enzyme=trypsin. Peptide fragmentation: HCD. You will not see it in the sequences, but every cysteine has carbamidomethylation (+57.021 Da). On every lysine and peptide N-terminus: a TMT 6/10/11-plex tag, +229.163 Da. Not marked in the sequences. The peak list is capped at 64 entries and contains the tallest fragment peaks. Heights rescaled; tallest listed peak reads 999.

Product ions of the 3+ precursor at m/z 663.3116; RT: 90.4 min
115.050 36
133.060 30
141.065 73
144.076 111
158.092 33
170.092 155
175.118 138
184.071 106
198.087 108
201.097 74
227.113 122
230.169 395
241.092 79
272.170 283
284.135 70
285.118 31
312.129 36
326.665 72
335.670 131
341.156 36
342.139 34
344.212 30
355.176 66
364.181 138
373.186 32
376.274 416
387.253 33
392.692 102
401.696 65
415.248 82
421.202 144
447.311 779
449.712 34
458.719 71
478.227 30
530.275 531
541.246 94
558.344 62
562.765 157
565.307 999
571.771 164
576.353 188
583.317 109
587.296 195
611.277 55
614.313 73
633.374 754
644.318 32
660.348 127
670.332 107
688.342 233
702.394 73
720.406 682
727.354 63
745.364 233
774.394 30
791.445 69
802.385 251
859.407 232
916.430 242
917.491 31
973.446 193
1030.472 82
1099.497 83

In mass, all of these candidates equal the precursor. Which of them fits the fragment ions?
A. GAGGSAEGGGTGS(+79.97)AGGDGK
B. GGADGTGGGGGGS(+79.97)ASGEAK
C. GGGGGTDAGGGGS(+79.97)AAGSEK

B, which is GGADGTGGGGGGS(+79.97)ASGEAK.

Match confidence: confident, 99%
Peak assignments:
- 376.27: y1
- 447.31: y2
- 576.35: y3
- 633.37: y4
- 720.41: y5
- 791.45: y6
- 344.21: b2
- 415.25: b3
- 530.28: b4
- 587.30: b5
- 688.34: b6
- 745.36: b7
- 802.39: b8
- 859.41: b9
- 916.43: b10
- 973.45: b11
- 1030.47: b12
- 558.34: y3-H2O
- 702.39: y5-H2O
- 917.49: y8-H3PO4
- 670.33: b6-H2O
- 727.35: b7-H2O
- 1099.50: b13-H3PO4
- 387.25: a3
- 660.35: a6
- 774.39: a8
- 115.05: internal GG
- 230.17: whole tag